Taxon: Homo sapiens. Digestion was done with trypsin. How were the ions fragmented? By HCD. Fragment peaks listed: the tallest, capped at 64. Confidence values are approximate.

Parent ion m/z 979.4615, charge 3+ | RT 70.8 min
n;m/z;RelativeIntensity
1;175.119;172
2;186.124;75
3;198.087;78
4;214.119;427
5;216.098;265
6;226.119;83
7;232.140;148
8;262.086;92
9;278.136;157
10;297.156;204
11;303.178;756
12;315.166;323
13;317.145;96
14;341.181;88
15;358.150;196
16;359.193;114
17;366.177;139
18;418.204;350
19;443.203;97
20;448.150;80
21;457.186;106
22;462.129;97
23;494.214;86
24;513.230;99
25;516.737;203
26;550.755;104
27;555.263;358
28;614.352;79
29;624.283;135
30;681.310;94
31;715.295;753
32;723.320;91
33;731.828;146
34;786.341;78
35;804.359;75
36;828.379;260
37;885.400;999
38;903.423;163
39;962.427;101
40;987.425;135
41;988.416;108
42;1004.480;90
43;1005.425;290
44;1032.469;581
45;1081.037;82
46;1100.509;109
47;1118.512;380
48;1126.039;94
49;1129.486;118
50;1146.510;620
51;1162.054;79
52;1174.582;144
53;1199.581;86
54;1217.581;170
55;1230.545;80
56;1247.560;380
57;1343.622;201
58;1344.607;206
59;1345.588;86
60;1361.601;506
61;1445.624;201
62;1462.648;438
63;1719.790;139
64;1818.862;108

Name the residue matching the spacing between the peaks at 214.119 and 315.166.
Here the gap is 101.047, a match for threonine (T) with its residue mass of 101.048.

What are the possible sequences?
[Carbamyl]-GLTC[Carbamidomethyl]EGDKTIVGSITNTNFGIC[Carbamidomethyl]HDAGR
ID confidence: 99%

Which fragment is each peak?
y1 = 175.119 | a2 = 186.124 | int(TN-H2O) = 198.087 | b2 = 214.119 | int(TN) = 216.098 | y2 = 232.140 | int(TC[Carbamidomethyl]) = 262.086 | y5(2+) = 278.136 | b3-H2O = 297.156 | y3 = 303.178 | b3 = 315.166 | int(TNT) = 317.145 | y6(2+) = 358.150 | int(GSIT) = 359.193 | y4 = 418.204 | y8(2+) = 443.203 | int(TC[Carbamidomethyl]EG) = 448.150 | b4-H2O = 457.186 | int(C[Carbamidomethyl]EGD) = 462.129 | b9-H2O(2+) = 494.214 | y9(2+) = 516.737 | b10-H2O(2+) = 550.755 | y5 = 555.263 | y11(2+) = 624.283 | y6 = 715.295 | y13-NH3(2+) = 723.320 | y13(2+) = 731.828 | y7 = 828.379 | y8 = 885.400 | b9-H2O = 987.425 | b9 = 1005.425 | y9 = 1032.469 | y20(2+) = 1081.037 | b10-H2O = 1100.509 | b10 = 1118.512 | y10-NH3 = 1129.486 | y10 = 1146.510 | b11-H2O = 1199.581 | b11 = 1217.581 | y11 = 1247.560 | b13-H2O = 1343.622 | b13-NH3 = 1344.607 | y12 = 1361.601 | y13-NH3 = 1445.624 | y13 = 1462.648 | y16 = 1719.790 | y17 = 1818.862